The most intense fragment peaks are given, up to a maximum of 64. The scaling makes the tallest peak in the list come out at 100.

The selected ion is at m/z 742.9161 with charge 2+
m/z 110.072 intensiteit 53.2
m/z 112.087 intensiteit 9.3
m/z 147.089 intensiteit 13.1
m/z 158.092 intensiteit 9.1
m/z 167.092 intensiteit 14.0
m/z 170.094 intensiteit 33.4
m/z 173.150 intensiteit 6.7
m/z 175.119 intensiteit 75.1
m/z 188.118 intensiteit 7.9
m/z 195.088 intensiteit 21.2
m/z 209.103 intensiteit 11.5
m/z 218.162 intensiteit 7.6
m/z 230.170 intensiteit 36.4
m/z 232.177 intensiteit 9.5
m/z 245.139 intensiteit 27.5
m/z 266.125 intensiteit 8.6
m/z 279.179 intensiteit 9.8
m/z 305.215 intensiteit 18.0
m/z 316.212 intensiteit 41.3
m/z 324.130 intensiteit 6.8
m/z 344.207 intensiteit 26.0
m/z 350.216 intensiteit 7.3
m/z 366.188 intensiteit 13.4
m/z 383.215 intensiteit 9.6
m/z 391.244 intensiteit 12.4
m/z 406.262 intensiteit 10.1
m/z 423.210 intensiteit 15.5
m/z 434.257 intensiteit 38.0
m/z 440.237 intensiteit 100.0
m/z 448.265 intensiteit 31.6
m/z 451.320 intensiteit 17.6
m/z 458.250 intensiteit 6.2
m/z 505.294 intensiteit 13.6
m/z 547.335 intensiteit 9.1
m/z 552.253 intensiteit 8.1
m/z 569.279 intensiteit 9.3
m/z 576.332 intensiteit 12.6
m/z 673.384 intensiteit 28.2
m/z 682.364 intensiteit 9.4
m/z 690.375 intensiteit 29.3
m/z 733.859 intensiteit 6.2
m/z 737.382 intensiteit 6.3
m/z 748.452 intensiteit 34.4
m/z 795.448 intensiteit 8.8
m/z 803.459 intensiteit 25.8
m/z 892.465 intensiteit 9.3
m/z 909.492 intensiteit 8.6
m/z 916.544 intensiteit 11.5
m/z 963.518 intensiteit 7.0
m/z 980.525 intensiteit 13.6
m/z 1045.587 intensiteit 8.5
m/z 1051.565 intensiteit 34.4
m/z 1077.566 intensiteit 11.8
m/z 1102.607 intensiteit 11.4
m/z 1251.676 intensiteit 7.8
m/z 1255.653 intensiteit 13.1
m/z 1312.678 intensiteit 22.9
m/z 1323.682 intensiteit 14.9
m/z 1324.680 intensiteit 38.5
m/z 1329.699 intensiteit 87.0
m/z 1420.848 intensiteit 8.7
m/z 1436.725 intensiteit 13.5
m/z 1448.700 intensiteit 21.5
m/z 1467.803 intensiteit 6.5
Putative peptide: (tmtpro)-EAANLLEGHAR
Est. probability: 90%
Other contenders: nothing close
Chemical formula: C57[13C]7H106N18[15N]2O20; Monoisotopic mass: 1483.8068 Da; Mass error: +7.3 ppm; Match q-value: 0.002; Protein match: Golgi integral membrane protein 4 (GOLIM4, O00461); Location: 380-390; Protein's organism: Homo sapiens; Observed mass: 1483.818 Da
Peaks accounted for: y4 (440.237) | y1 (175.119) | imm. H (110.072) | b1 (434.257) | y10 (1051.565) | b4 (690.375) | b5 (803.459) | GH internal (195.088) | intact tag (305.215) | y4-NH3 (423.210) | GH-CO internal (167.092) | b2 (505.294) | y9 (980.525) | y3-NH3 (366.188) | b3 (576.332) | HA internal (209.103) | b6 (916.544) | b8 (1102.607) | a1 (406.262) | y3 (383.215) | y6 (682.364) | y8-NH3 (892.465) | y5 (569.279) | imm. R-NH3 (112.087) | y1-NH3 (158.092) | y7 (795.448) | GHA internal (266.125) | y8 (909.492) | b7 (1045.587) | y5-NH3 (552.253) | EGH internal (324.130)

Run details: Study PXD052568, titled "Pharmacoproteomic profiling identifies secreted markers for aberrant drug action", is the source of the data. The material is from Homo sapiens. Secretome or cell samples prepared by SP3 with trypsin/LysC digestion, TMT or TMTpro labelling, and high-pH reversed-phase fractionation. Nano-LC C18 (50 cm) separation, data-dependent HCD on Q Exactive or Orbitrap Fusion Lumos. Digestion of the proteins employed trypsin.